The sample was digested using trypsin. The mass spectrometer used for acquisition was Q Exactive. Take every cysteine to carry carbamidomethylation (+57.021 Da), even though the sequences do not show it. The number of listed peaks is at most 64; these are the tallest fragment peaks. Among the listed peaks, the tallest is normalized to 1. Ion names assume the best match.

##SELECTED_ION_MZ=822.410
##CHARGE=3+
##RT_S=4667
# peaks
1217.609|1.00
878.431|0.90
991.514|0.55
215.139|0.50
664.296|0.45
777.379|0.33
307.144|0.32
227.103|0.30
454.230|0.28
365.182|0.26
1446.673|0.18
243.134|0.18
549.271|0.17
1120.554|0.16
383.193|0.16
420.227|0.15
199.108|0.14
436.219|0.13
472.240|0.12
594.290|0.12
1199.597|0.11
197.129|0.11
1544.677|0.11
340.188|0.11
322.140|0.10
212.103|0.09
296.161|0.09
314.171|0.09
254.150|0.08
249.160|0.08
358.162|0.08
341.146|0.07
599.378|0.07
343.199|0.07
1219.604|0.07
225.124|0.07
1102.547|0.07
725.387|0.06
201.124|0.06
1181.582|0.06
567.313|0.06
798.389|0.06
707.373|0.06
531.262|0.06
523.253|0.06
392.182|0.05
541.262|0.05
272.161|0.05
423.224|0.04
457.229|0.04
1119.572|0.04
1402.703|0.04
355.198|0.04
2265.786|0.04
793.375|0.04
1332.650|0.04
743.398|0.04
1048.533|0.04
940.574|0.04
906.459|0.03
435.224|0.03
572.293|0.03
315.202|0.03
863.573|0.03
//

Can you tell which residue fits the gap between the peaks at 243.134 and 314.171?
Difference 71.037, in line with alanine (A) (residue mass 71.037).

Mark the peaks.
  307.144 y2
  420.227 y3
  549.271 y4
  664.296 y5
  777.379 y6
  878.431 y7
  991.514 y8
  1120.554 y9
  1217.609 y10
  1446.673 y12
  243.134 b2
  314.171 b3
  472.240 b5
  743.398 b8
  906.459 b9
  531.262 y4-H2O
  1102.547 y9-H2O
  1199.597 y10-H2O
  225.124 b2-H2O
  296.161 b3-H2O
  383.193 b4-H2O
  454.230 b5-H2O
  567.313 b6-H2O
  725.387 b8-H2O
  215.139 a2
  199.108 int(PE-CO)
  201.124 int(IS)
  212.103 int(NP)
  227.103 int(PE)
  254.150 int(IAS-H2O)
  272.161 int(IAS)
  322.140 int(SAY)
  340.188 int(PEI)
  341.146 int(NPE)
  343.199 int(IASA)
  358.162 int(IDE)
  392.182 int(YID)
  435.224 int(ISAY)

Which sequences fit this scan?
EIASAISAYIDNPEITIDELCK (confidence 99%)

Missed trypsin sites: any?
Missed cleavages: none.

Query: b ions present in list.
b2, b3, b5, b8 and b9.